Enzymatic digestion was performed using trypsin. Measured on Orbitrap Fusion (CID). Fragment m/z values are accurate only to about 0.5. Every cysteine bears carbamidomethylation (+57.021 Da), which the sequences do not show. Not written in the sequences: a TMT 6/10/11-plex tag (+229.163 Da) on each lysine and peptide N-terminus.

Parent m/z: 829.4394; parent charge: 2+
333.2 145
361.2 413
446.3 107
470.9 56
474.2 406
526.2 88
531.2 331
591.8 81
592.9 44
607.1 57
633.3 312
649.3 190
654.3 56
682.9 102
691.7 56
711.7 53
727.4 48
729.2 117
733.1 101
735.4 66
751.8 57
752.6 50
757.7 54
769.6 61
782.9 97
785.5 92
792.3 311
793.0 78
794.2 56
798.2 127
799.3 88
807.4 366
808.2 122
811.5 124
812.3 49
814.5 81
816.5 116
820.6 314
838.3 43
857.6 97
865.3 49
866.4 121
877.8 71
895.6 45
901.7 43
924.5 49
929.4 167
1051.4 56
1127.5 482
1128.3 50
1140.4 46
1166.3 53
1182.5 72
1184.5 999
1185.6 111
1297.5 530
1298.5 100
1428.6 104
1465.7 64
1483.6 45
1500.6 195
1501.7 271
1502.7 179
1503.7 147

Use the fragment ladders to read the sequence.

From precursor m/z 829.4394 and charge 2+, the neutral mass comes to 1656.864 Da.

y ions read from the C-terminal end; the starting point is water plus a proton (19.018):
y? 735.4: +716.4 = a gap, not read here
y? 792.3: +56.9 = G
y? 929.4: +137.1 = H
y? 1127.5: +198.1 = a gap (could be P + T, or V + V, in either order)
y? 1184.5: +57.0 = G
y? 1297.5: +113.0 = L/I
From: last y ion; to: whole peptide (MH+); difference: 360.4 = M with the terminal +229.16

Reading the b ions from the N-terminus, with a proton (1.007) as the start:
b1 361.2: +360.2 = M with the terminal +229.16
b2 474.2: +113.0 = L/I
b3 531.2: +57.0 = G
b5 729.2: +198.0 = a gap (could be P + T, or V + V, in either order)
b6 866.4: +137.2 = H
b8 1051.4: +185.0 = a gap (could be A + N, or G + Q, in either order)
b9 1182.5: +131.1 = M
b? 1483.6: +301.1 = a gap (could be D + W, in either order)
MH+ minus water minus the last b ion: 156.3 = R

From b 1051.4, y 735.4 and the neutral mass: 127.9 = Q

Partial sequence: MLG[198.0]HGQM[301.1]R. L is written for L/I.

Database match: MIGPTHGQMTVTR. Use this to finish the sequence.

The gap of 198.0 is PT, calculated 198.100.
The gap of 301.1 is TVT, calculated 301.164.
Its calculated mass is 1656.864 Da, and the precursor gives 1656.864.

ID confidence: 0.99
Matched peaks:
- 333.2: a1
- 361.2: b1
- 446.3: a2
- 474.2: b2
- 526.2: b8 2+
- 531.2: b3
- 591.8: b9 2+
- 649.3: y12 2+
- 729.2: b5
- 735.4: y6
- 792.3: y7
- 820.6: p-H2O 2+
- 838.3: a6
- 866.4: b6
- 929.4: y8
- 1051.4: b8
- 1127.5: y10
- 1128.3: y10 13C
- 1182.5: b9
- 1184.5: y11
- 1185.6: y11 13C
- 1297.5: y12
- 1298.5: y12 13C
- 1465.7: b12-H2O
- 1483.6: b12